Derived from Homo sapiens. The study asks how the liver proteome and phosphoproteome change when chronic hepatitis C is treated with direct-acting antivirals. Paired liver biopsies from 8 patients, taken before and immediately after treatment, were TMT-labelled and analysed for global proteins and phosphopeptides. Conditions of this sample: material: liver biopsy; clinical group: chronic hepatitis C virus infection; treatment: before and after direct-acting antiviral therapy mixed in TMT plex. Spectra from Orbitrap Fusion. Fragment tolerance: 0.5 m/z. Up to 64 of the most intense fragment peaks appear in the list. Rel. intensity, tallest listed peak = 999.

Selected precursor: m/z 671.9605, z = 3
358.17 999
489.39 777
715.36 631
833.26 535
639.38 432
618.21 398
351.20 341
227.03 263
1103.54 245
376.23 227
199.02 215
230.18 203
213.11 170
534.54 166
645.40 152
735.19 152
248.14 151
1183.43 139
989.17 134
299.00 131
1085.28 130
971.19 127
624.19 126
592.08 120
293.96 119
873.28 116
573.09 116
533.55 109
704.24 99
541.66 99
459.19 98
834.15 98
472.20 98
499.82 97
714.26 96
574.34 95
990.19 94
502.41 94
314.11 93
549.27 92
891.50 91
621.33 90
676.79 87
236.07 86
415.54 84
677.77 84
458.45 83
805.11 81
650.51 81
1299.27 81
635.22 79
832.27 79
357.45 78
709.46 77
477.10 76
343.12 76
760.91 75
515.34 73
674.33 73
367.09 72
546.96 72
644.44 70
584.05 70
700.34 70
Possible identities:
  [TMT6plex]-S[Phospho]C[Carbamidomethyl]FESS[Phospho]PDPELK[TMT6plex]	0.80
  [TMT6plex]-S[Phospho]C[Carbamidomethyl]FES[Phospho]SPDPELK[TMT6plex]	0.15
  [TMT6plex]-SC[Carbamidomethyl]FES[Phospho]S[Phospho]PDPELK[TMT6plex]	0.05
Positional isomers that this scan does not fully resolve.
Explained peaks for the first candidate:
358.17 999 [y1-H2O or y4^2]
489.39 777 [y2]
715.36 631 [y4]
833.26 535 [b4]
639.38 432 [precursor-H3PO4^3]
618.21 398 [y3]
351.20 341 [?]
227.03 263 [?]
1103.54 245 [?]
376.23 227 [y1]
199.02 215 [?]
230.18 203 [?]
213.11 170 [?]
534.54 166 [?]
645.40 152 [?]
735.19 152 [b4-H3PO4]
248.14 151 [?]
1183.43 139 [?]
989.17 134 [?]
299.00 131 [?]
1085.28 130 [?]
971.19 127 [?]
624.19 126 [?]
592.08 120 [?]
293.96 119 [?]
873.28 116 [?]
573.09 116 [?]
533.55 109 [?]
704.24 99 [b3]
541.66 99 [?]
459.19 98 [b2-H3PO4]
834.15 98 [b4 M+1]
472.20 98 [y2-NH3]
499.82 97 [?]
714.26 96 [b10-H3PO4^2]
574.34 95 [?]
990.19 94 [?]
502.41 94 [?]
314.11 93 [?]
549.27 92 [?]
891.50 91 [?]
621.33 90 [?]
676.79 87 [?]
236.07 86 [?]
415.54 84 [?]
677.77 84 [?]
458.45 83 [?]
805.11 81 [?]
650.51 81 [b8^2]
1299.27 81 [b8]
635.22 79 [?]
832.27 79 [?]
357.45 78 [?]
709.46 77 [?]
477.10 76 [?]
343.12 76 [?]
760.91 75 [?]
515.34 73 [?]
674.33 73 [?]
367.09 72 [?]
546.96 72 [?]
644.44 70 [?]
584.05 70 [?]
700.34 70 [?]